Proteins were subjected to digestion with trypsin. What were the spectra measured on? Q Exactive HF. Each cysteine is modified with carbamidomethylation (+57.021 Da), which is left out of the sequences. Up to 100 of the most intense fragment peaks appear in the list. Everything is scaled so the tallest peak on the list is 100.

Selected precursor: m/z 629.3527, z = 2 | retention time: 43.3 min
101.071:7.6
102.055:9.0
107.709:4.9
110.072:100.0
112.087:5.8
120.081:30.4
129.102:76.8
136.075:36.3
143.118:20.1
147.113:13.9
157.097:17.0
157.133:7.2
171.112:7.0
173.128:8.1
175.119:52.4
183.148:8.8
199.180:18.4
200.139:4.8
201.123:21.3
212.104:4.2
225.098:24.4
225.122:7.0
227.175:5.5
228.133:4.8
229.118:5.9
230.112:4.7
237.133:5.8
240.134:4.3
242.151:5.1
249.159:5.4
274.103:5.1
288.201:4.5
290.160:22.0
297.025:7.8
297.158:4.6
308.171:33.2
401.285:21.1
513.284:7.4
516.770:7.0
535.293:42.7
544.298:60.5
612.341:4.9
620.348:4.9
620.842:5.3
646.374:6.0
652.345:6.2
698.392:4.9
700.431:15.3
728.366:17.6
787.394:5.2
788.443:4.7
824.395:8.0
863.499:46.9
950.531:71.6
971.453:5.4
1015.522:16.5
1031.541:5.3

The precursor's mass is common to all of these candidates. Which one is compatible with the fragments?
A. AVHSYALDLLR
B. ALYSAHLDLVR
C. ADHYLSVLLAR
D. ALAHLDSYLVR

A. In terms of matched b and y ions, the counts are 9 for A, 1 for B, 1 for C and 1 for D.

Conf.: secure, 99%
Assignments: 110.072 is immonium H, 112.087 is immonium R-NH3, 136.075 is immonium Y, 143.118 is a2, 171.112 is b2, 175.119 is y1, 199.180 is int. LL-CO, 201.123 is int. LD-CO, 225.098 is int. HS, 227.175 is int. LL, 229.118 is int. LD, 237.133 is int. VH, 288.201 is y2, 290.160 is b3-H2O, 308.171 is b3, 401.285 is y3, 535.293 is y9-H2O²⁺, 544.298 is y9²⁺, 620.348 is parent-H2O²⁺, 620.842 is parent-NH3²⁺, 700.431 is y6, 863.499 is y7, 950.531 is y8